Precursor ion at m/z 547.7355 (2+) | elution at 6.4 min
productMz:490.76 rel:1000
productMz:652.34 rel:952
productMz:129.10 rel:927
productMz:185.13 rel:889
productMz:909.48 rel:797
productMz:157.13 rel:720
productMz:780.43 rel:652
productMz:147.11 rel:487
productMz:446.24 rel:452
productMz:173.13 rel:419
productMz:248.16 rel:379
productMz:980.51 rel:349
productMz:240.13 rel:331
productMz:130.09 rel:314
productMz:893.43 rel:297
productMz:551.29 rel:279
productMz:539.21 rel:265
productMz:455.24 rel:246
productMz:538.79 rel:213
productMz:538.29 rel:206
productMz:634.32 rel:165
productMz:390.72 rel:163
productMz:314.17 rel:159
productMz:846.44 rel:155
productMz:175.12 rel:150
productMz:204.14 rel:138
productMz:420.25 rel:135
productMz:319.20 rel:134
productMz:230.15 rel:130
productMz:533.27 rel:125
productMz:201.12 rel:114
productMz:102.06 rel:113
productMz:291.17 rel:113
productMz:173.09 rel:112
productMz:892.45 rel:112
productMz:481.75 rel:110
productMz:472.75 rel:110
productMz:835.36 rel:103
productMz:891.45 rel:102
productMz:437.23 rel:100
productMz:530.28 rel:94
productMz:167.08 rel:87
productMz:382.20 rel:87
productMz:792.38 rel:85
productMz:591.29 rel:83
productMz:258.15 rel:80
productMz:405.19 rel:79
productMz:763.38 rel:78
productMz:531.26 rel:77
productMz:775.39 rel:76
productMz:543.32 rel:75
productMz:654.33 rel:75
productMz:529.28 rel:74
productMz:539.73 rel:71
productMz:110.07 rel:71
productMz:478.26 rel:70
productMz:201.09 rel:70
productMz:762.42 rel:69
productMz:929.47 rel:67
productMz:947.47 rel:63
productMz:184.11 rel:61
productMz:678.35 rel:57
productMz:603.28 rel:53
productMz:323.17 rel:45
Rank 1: QMEDHYSGK, probability 90%
Mods: none
Calculated mass: 1093.4499 Da
Mass error: +6.0 ppm
Share of listed intensity explained: 16%
Cleavages seen: 5 of 8
Order taken from the database: Q1-M2, E3-D4, H5-Y6
Peaks accounted for: 102.06 (imm(E)) | 110.07 (imm(H)) | 129.10 (y1-18) | 130.09 (y1-17) | 147.11 (y1) | 204.14 (y2) | 291.17 (y3) | 591.29 (y5) | 835.36 (y7)
Looks chimeric with: LAEKTMTATK (2+), giving 185.13 (b2) | 248.16 (y2) | 314.17 (b3) | 319.20 (y3) | 420.25 (y4) | 543.32 (b5) | 551.29 (y5) | 652.34 (y6) | 780.43 (y7) | 846.44 (b8) | 909.48 (y8) | 980.51 (y9)

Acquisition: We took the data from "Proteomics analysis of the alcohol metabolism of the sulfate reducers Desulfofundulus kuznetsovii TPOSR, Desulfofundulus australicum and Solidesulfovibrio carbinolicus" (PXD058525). Recorded for this sample: material: cells; genotype: wild type; treatment: electron donor: ethanol; dose: 20 mM; medium: sulfate basal medium with cobalt and vitamin B12; time: mid-exponential phase. Peptides were generated by digestion with trypsin. MS/MS on Orbitrap Exploris 480, fragmentation by HCD.